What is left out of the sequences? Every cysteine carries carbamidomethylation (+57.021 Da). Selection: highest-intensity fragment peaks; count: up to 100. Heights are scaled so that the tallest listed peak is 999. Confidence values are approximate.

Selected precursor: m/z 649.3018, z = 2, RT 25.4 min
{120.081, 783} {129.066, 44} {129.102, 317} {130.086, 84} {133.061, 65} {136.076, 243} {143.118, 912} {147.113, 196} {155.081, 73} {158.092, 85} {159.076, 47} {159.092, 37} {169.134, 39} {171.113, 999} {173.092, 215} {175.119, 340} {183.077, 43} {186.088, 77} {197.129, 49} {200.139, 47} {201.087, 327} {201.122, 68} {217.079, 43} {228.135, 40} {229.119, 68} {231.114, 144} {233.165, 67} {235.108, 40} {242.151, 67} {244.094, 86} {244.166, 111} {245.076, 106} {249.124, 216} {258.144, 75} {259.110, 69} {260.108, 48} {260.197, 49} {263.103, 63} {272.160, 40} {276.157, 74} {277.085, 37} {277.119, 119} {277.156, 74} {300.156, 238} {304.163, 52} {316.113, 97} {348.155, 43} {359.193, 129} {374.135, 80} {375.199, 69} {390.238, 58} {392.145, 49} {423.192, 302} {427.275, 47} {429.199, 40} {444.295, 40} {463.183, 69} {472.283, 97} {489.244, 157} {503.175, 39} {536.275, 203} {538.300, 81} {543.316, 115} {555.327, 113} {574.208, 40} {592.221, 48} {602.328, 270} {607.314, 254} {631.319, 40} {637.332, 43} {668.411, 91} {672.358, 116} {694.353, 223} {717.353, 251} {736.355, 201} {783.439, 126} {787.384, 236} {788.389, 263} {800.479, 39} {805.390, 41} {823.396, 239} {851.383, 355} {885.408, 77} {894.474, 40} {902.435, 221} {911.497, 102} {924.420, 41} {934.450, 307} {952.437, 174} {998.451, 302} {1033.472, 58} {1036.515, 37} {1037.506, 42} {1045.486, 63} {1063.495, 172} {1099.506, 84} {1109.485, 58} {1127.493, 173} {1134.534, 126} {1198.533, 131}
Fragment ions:
* 171.113 = b2
* 143.118 = a2
* 120.081 = immonium F
* 851.383 = y7
* 129.102 = y1-18
* 934.450 = y8-64
* 423.192 = y3
* 998.451 = y8
* 607.314 = y5
* 300.156 = b3
* 787.384 = y7-64
* 536.275 = y4
* 736.355 = y6
* 147.113 = y1
* 1127.493 = y9
* 1063.495 = y9-64
* 1198.533 = y10
* 359.193 = y3-64
* 1134.534 = y10-64
* 672.358 = y6-64
* 543.316 = y5-64
* 316.113 = int(DEA)
* 130.086 = y1-17
* 374.135 = int(EFD-18)
* 258.144 = y2-18
* 276.157 = y2
* 463.183 = int(AEFD)
* 1109.485 = y9-18
* 304.163 = y5^2+
* 392.145 = int(EFD)
* 348.155 = int(AEF)
* 429.199 = int(DEAL)
* 272.160 = a3
Best candidate: VAEFDEALM[+15.9949]EK, 99%
Modifications: oxidation on M9
Elemental formula: C56H88N12O21S
Monoisotopic mass: 1296.5908 Da
Bonds covered: 10 of 10
Neutral mass: 1296.589 Da

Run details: Protease used: trypsin. Tandem mass spectra were obtained on Q Exactive HF by means of HCD fragmentation.